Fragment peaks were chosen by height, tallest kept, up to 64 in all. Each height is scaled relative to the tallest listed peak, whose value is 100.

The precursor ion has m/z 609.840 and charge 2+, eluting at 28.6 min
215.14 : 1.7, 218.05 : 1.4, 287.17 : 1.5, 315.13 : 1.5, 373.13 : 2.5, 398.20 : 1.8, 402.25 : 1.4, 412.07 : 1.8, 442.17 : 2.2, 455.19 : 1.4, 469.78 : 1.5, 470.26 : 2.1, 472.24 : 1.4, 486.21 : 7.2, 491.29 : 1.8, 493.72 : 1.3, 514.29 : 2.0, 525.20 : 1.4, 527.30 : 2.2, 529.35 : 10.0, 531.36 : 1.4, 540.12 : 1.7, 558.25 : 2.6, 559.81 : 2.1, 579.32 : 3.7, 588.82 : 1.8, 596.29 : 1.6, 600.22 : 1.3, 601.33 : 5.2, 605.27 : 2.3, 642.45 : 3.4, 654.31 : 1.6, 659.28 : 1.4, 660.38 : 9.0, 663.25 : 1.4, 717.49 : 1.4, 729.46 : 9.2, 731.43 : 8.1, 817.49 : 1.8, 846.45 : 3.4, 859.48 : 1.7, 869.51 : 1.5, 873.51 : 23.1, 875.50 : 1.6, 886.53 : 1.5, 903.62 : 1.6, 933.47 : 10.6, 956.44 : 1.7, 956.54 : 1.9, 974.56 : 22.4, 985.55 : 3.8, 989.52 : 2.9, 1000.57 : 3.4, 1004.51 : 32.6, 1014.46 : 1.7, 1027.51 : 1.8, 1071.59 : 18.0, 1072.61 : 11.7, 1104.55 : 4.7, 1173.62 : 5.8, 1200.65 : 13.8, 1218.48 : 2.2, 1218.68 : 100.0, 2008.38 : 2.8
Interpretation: FPTGSNTILLR (0.90)
Modified residues: none; Formula: C55H91N15O16; Share of listed intensity explained: 22%; Cleavages seen: 4 of 10; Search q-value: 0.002; Taxon: Periconia digitata; Neutral mass: 1217.665 Da
Fragment annotation: {"y10-H2O++": 527.30, "int. PTGSNT": 558.25, "prec-NH3++": 601.33, "y6": 729.46, "y8": 873.51, "y9-H2O": 956.54, "y9": 974.56, "y10": 1071.59}

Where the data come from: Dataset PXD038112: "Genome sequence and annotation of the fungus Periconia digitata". Source species: Periconia digitata. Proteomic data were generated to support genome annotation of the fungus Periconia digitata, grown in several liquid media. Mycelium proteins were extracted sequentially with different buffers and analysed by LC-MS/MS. Recorded for this sample: strain: Y3 (CNCM I-4278); material: mycelium. Proteolytic enzyme: trypsin. Data were collected on timsTOF Pro.